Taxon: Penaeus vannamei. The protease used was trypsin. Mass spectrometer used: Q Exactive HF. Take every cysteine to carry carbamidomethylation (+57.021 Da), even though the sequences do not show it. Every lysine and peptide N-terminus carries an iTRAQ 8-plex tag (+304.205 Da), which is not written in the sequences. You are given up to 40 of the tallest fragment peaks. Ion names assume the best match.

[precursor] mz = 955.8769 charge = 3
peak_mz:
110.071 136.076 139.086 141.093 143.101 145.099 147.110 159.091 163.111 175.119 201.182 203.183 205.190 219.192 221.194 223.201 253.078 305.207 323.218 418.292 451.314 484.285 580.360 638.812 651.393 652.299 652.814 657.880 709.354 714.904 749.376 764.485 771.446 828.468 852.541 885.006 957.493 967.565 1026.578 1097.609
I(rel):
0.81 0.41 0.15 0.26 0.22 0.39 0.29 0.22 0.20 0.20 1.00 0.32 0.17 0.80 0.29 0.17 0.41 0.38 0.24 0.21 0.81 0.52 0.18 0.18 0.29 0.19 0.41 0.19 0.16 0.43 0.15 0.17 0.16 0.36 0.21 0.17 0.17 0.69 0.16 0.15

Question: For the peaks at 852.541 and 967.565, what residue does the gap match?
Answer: It works out to 115.024, which fits aspartate (D) (residue mass 115.027).

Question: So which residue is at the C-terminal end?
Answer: Residue: lysine (K).

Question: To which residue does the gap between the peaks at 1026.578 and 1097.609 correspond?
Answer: Between the peaks lies a gap of 71.031, matching alanine (A), for which the residue mass is 71.037.

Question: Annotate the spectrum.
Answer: y1 = 451.314 | y2 = 580.360 | y3 = 651.393 | y4 = 764.485 | y6 = 1026.578 | y7 = 1097.609 | b2 = 852.541 | b3 = 967.565 | b3(2+) = 484.285 | b6(2+) = 657.880 | b7(2+) = 714.904 | b8(2+) = 771.446 | b9(2+) = 828.468 | b10(2+) = 885.006 | imm(H) = 110.071

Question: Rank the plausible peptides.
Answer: {"KDDPLHNLNLAFDIAEK": "confident, 99%"}

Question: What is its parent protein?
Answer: Putative alpha-actinin, sarcomeric isoform X2 (C7M84_004825, A0A423TJG5), residues 77 to 93.

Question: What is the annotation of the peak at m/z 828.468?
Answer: The annotation at m/z 828.468 is b9(2+), which stands for the first 9 residues (KDDPLHNLN), charge 2+.